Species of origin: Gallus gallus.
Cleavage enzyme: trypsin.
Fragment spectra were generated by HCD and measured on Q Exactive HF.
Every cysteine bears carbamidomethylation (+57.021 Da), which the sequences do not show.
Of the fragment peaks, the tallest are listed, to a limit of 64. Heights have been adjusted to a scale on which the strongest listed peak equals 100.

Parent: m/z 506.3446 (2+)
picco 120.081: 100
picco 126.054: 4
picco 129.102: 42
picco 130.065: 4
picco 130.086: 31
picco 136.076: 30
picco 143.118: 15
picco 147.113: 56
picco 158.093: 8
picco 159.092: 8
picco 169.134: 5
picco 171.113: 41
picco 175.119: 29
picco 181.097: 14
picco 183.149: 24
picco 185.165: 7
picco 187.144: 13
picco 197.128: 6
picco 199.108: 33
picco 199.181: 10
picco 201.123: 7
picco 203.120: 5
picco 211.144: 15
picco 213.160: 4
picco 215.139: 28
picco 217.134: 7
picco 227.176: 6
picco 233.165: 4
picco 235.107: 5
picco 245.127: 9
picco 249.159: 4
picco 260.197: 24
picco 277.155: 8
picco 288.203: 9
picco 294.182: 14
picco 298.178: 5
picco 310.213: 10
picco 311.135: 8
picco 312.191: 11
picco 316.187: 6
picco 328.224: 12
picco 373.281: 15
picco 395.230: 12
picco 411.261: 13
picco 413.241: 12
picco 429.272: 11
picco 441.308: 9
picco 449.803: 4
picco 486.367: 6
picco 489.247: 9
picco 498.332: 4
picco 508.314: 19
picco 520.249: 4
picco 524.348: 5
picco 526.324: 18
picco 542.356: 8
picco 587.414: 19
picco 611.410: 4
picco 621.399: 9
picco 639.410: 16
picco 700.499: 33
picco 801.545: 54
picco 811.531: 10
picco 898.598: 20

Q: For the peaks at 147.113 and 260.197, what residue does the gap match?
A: Peak-to-peak difference 113.084; matches leucine or isoleucine (L/I), residue mass 113.084.

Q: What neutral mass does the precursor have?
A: (m/z − 1.00728) × 2 = 1010.675 Da.

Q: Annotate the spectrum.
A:
- 147.11: y1 +K
- 260.20: y2 +L
- 373.28: y3 +L
- 486.37: y4 +L
- 171.11: b2 +GL
- 526.32: b5 +ILE
- 639.41: b6 +L
- 129.10: y1-H2O
- 130.09: y1-NH3
- 508.31: b5-H2O
- 621.40: b6-H2O
- 143.12: a2
- 498.33: a5
- 611.41: a6

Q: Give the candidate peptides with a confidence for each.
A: GLILELLLK
Confidence: strong

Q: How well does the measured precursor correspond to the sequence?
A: Error in ppm: +0.7 (calculated m/z 506.3443).